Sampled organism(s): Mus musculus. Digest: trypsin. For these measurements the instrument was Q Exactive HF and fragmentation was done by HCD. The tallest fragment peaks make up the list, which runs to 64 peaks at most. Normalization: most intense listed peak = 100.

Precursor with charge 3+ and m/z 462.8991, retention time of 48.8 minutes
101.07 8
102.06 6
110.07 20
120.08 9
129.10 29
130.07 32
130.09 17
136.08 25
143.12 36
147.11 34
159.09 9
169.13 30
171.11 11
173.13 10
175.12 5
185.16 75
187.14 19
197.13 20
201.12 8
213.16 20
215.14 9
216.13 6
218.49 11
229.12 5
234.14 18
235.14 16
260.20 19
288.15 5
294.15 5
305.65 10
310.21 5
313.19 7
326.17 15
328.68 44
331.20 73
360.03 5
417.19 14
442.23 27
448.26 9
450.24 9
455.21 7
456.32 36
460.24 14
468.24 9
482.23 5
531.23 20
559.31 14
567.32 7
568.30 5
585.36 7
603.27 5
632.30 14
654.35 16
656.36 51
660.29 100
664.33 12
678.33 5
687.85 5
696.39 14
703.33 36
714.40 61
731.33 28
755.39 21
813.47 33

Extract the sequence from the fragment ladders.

Precursor m/z 462.8991 at 3+ works out to 1385.675 Da neutral mass.

Reading from the C-terminal end, the y series starts at water plus a proton (19.018):
y1 147.11: +128.09 = K
y2 234.14: +87.03 = S
y3 331.20: +97.06 = P
y4 460.24: +129.04 = E
y5 559.31: +99.07 = V
y6 656.36: +97.05 = P
MH+ - last y ion: 730.32 = residues left unassigned

The b series is read from the N-terminus and starts from a proton (1.007):
b2 288.15: +287.14 = a gap that could be M + R, or T + W
b3 417.19: +129.04 = E
b4 603.27: +186.08 = W
b5 660.29: +57.02 = G
b6 731.33: +71.04 = A

The steps fix (287.14 Da)EWGAPVEPSK, where a mass stands for residues that they leave open.

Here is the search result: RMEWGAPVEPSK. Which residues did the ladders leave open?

RM weighs 287.142, for the gap of 287.14.
Calculated mass 1385.676 Da; observed 1385.675 Da.

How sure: very strong
Peaks accounted for:
mz,ion
147.11,y1
234.14,y2
331.20,y3
460.24,y4
559.31,y5
656.36,y6
328.68,y6(2+)
288.15,b2
417.19,b3
603.27,b4
660.29,b5
731.33,b6
129.10,y1-H2O
130.09,y1-NH3
216.13,y2-H2O
313.19,y3-H2O
442.23,y4-H2O
632.30,a5
703.33,a6
326.17,internal-PVE
102.06,E immonium
159.09,W immonium